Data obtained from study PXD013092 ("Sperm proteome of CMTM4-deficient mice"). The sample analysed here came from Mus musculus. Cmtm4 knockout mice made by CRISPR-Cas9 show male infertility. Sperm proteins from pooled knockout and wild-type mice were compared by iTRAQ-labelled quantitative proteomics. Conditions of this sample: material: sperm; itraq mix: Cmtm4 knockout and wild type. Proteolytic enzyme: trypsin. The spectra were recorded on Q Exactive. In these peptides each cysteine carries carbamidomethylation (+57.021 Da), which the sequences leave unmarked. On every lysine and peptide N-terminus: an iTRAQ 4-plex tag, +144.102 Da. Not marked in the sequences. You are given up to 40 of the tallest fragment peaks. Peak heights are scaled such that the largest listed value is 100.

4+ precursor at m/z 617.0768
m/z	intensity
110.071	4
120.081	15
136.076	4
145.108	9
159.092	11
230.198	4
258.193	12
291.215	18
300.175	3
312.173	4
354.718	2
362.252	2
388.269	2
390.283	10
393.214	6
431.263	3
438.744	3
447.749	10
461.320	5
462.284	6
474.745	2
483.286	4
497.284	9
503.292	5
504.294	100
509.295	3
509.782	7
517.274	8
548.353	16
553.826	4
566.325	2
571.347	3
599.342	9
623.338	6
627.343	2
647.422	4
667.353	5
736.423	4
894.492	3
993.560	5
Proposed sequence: NLHNITGVLM[Oxidation]TDSDFVSAVK
Conf.: 99%
Other candidates: nothing close
Molecular formula: C102[13C]6H177N27[15N]2O34S | Matched intensity: 40% | Bonds covered: 12 of 19 | Order taken from the database: N1-H3, T6-G7, T11-F15
Labelled peaks:
imm H: 110.071
imm F: 120.081
tag ion: 145.108
y1: 291.215
b4^2: 312.173
y2: 390.283
b7-H2O^2: 438.744
b7^2: 447.749
y3: 461.320
b8^2: 497.284
b3: 509.295
y4: 548.353
b9^2: 553.826
b4: 623.338
b10^2: 627.343
y5: 647.422
b5: 736.423
b7: 894.492
b8: 993.560